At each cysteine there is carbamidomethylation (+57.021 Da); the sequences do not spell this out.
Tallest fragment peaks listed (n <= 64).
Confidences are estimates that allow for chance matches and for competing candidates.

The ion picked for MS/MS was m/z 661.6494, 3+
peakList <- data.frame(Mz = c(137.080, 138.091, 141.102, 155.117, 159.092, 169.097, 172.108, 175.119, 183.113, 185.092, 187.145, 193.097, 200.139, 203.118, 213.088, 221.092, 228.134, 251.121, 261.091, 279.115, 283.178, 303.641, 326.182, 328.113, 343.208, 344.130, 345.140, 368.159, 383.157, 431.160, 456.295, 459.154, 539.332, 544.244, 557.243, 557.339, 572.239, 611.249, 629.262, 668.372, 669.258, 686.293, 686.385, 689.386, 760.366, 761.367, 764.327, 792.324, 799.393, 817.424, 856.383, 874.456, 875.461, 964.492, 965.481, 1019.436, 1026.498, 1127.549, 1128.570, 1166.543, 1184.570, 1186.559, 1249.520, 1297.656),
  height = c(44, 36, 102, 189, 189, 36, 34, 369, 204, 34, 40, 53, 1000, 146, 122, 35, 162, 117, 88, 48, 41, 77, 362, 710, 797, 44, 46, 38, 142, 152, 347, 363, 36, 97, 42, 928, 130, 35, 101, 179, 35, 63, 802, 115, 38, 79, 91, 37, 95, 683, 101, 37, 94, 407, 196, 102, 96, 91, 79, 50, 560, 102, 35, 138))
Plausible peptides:
* NLPDDMIGYFMETLPAR	firm
Theoretical neutral mass: 1981.9278 Da | Precursor error: -0.7 ppm | Bond coverage: 11 of 16 | Measured neutral mass: 1981.926 Da
Ions assigned:
- 175.119: y1
- 343.208: y3
- 172.108: y3++
- 456.295: y4
- 557.339: y5
- 686.385: y6
- 817.424: y7
- 964.492: y8
- 1127.549: y9
- 1184.570: y10
- 1297.656: y11
- 228.134: b2
- 686.293: b6
- 856.383: b8
- 1019.436: b9
- 326.182: y3-NH3
- 539.332: y5-H2O
- 668.372: y6-H2O
- 1166.543: y10-H2O
- 669.258: b6-NH3
- 200.139: a2
- 141.102: internal-PA-CO
- 169.097: internal-PA
- 185.092: internal-PD-CO
- 193.097: internal-GY-CO
- 213.088: internal-PD
- 221.092: internal-GY
- 251.121: internal-FM-CO
- 261.091: internal-ME
- 279.115: internal-FM
- 328.113: internal-PDD
- 368.159: internal-GYF
- 459.154: internal-PDDM
- 572.239: internal-PDDMI
- 629.262: internal-PDDMIG

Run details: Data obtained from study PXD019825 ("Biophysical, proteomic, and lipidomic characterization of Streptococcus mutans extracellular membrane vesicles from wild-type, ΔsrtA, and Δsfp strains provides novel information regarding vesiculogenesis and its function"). Origin (species): Streptococcus mutans serotype C. Conditions of this sample: material: cytoplasmic membrane; medium: Terleckyj defined medium; genotype: srtA deletion. Cleavage enzyme: trypsin. The instrument was Q Exactive HF.